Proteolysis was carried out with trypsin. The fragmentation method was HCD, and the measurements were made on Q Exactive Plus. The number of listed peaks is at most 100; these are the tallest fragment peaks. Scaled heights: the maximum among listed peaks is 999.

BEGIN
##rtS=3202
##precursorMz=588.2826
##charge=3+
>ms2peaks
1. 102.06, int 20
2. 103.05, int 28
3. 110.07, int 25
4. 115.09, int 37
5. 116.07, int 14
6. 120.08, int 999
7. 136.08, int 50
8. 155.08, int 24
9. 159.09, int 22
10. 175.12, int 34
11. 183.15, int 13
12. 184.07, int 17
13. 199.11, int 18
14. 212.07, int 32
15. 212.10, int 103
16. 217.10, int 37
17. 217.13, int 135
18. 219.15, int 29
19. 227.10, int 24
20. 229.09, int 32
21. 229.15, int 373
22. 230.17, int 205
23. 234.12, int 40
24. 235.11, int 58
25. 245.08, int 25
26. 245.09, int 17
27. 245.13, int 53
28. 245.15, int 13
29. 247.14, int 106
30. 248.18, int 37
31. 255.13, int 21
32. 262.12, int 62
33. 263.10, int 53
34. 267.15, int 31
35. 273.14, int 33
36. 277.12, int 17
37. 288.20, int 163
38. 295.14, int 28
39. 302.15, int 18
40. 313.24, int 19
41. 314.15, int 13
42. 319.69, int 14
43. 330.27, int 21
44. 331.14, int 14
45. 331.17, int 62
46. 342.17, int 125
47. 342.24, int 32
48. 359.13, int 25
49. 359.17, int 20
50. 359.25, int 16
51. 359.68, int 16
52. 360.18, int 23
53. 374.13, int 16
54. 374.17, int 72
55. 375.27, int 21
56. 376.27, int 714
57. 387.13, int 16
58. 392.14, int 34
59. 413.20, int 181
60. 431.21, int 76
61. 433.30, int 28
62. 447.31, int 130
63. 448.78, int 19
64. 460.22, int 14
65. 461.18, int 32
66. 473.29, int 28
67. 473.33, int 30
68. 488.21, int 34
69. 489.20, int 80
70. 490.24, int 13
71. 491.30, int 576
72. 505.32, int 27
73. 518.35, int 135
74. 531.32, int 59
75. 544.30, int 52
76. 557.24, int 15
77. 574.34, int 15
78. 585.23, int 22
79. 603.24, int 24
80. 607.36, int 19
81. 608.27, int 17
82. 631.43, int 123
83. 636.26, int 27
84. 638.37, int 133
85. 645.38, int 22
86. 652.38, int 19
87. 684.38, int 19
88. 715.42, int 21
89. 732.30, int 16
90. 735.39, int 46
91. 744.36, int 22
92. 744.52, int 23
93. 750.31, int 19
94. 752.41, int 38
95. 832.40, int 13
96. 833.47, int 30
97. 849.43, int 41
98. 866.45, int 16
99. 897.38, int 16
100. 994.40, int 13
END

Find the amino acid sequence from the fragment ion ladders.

A neutral mass of 1761.826 Da follows from the precursor at m/z 588.2826 with charge 3+.

Reading from the C-terminal end, the y series starts at water plus a proton (19.018):
y1 376.27: +357.25 = K(+229.16)
y2 491.30: +115.03 = D
y3 638.37: +147.07 = F
y4 752.41: +114.04 = N
y5 866.45: +114.04 = N
End of the y ladder to MH+: 896.38 = an open gap

The b ions, taken from the N-terminus, build up from a proton (1.007):
b? 212.10: +211.09 = possibly N + P
b? 359.17: +147.07 = F
b? 488.21: +129.04 = E
b? 603.24: +115.03 = D
b? 750.31: +147.07 = F
b? 897.38: +147.07 = F

From these steps alone: [211.09 Da]FEDFFNNFDK(tmt).

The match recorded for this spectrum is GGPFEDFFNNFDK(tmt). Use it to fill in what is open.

211.09 = GGP (calculated 211.096)
Its calculated mass is 1761.820 Da, and the precursor gives 1761.826.

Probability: 0.99
Fragment annotation:
y1 +K(tmt)	376.27
y2 +D	491.30
y3 +F	638.37
y3 2+	319.69
y4 +N	752.41
y5 +N	866.45
b3 +GGP	212.10
b4 +F	359.17
b5 +E	488.21
b6 +D	603.24
b7 +F	750.31
b8 +F	897.38
y1-NH3	359.25
y2-H2O	473.29
y4-NH3	735.39
y5-NH3	849.43
b6-H2O	585.23
b7-H2O	732.30
b9-NH3	994.40
a4	331.17
a5	460.22
GP internal	155.08
PF-CO internal	217.13
NN internal	229.09
FN-CO internal	234.12
DF-CO internal	235.11
ED internal	245.08
PF internal	245.13
FN internal	262.12
DF internal	263.10
FF-CO internal	267.15
FE internal	277.12
FF internal	295.14
GPF internal	302.15
FED-H2O internal	374.13
PFE internal	374.17
FED internal	392.14
PFED internal	489.20
PFEDF internal	636.26
E immonium	102.06
F immonium	120.08
tag ion	230.17